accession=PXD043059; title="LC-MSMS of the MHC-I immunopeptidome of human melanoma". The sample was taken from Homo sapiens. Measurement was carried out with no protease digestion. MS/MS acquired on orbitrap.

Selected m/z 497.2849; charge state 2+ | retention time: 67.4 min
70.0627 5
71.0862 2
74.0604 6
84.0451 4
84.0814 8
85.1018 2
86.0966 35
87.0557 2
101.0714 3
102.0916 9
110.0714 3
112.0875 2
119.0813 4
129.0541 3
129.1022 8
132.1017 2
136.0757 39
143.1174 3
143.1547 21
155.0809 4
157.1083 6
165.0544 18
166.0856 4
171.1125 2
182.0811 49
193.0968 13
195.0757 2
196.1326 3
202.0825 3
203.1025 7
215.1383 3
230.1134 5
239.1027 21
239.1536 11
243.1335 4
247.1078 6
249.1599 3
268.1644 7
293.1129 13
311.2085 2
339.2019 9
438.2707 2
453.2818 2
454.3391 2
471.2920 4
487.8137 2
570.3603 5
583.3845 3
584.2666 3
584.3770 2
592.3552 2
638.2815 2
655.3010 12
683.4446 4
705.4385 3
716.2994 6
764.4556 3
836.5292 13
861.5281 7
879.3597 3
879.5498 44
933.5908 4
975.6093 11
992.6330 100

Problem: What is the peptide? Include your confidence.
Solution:
  TQKLVLEY [0.98]

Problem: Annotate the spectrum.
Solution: 182.0811 -> y1+ | 764.4556 -> y6+ | 230.1134 -> b2+ | 471.2920 -> b4+ | 570.3603 -> b5+ | 683.4446 -> b6+ | 293.1129 -> y2-H2O+ | 453.2818 -> b4-H2O+ | 74.0604 -> a1+ | 454.3391 -> internal-KLVL | 84.0451 -> imm(E-H2O) | 84.0814 -> imm(K-NH3) | 86.0966 -> imm(L/I) | 101.0714 -> imm(Q) | 136.0757 -> imm(Y)

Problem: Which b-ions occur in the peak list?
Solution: b2, b4, b5 and b6.